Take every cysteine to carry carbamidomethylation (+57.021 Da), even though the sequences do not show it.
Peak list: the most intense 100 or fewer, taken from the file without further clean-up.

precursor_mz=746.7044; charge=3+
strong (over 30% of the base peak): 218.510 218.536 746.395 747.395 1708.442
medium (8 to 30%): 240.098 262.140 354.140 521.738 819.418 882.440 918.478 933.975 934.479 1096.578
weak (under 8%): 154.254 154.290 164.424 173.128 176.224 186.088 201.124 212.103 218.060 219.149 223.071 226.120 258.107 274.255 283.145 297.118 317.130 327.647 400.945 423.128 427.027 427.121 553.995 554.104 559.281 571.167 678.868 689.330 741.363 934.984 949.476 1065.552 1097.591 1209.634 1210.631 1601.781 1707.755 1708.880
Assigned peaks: 262.140 = y2+, 819.418 = y7+, 918.478 = y8+, 1065.552 = y9+, 933.975 = y16++, 240.098 = b2-NH3+, 354.140 = b3-H2O+, 521.738 = b9-H2O++, 1601.781 = b14-H2O+, 689.330 = internal PPIEHD, 934.479 = y16++ isotope, 934.984 = y16++ 2nd isotope
Putative IDs:
1) QQDPPIEHDLFVSLEEVDK: very likely, 90%
Formula: C99H152N24O35
Monoisotopic mass: 2237.0852 Da
Error: +2.8 ppm
Explained intensity: 22%
Cleavages seen: 5 of 18
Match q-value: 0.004
Protein match: DnaJ protein homolog 1 (DnaJ-1, Q24133)

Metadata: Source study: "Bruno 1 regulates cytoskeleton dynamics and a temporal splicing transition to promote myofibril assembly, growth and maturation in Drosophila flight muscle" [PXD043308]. The sample was prepared from Drosophila melanogaster. Proteins were digested with trypsin. Mass spectrometer: Q Exactive HF. Fragmentation method: HCD.